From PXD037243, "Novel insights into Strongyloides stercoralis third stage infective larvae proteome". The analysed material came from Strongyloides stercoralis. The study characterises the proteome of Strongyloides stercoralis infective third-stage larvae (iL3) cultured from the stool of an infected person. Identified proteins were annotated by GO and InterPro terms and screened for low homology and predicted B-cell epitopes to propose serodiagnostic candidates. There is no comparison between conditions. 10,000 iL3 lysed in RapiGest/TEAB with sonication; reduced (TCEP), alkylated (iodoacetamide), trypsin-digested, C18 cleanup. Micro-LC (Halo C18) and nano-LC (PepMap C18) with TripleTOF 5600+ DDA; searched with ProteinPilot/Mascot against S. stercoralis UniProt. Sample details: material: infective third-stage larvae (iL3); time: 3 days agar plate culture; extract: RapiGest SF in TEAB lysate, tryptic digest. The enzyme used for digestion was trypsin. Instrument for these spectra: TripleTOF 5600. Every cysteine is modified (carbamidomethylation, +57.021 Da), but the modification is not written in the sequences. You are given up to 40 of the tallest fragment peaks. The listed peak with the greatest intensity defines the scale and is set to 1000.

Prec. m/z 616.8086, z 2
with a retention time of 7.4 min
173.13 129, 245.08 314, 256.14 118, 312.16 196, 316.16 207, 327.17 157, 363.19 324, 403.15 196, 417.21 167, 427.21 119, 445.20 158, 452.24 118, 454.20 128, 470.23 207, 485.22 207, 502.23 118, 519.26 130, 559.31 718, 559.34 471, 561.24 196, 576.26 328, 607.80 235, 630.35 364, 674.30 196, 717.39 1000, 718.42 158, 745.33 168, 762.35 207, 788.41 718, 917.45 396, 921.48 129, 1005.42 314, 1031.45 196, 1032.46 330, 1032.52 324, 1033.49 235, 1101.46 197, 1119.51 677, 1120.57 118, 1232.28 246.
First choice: LSDEASAPVDTK
Assignment confidence: 0.99
Formula: C51H85N13O22
Mass error: +7.6 ppm
Intensity explained: 49%
Precursor neutral mass: 1231.603 Da
Assigned peaks:
ion	m/z
y3	363.19
y5	559.31
y6	630.35
y7	717.39
y8	788.41
y9	917.45
y11	1119.51
b4	445.20
b7	674.30
a2	173.13
p-H2O(2+)	607.80
int(DE)	245.08
int(ASAP)	327.17